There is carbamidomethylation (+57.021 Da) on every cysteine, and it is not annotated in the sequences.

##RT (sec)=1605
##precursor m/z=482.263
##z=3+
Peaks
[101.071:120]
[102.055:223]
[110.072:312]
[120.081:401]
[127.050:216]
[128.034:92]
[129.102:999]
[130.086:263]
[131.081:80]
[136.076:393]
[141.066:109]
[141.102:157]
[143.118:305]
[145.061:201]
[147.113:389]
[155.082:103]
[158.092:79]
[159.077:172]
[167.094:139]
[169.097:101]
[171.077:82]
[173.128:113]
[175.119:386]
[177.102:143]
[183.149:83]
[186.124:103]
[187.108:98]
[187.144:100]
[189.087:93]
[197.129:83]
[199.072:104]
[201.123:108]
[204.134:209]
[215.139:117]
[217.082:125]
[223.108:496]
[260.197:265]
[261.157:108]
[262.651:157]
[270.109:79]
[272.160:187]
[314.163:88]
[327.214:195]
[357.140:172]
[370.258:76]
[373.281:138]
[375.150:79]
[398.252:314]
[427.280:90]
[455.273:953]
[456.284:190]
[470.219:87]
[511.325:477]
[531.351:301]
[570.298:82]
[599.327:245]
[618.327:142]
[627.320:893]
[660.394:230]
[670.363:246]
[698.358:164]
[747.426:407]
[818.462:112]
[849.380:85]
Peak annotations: none made
Sequence: unknown
Measured neutral mass: 1443.767 Da

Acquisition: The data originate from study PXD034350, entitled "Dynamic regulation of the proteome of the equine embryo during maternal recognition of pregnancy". The analysed material came from Equus caballus. Sample details: material: embryo (conceptus). Enzyme used for proteolysis: trypsin. Data were collected with HCD fragmentation on Q Exactive HF.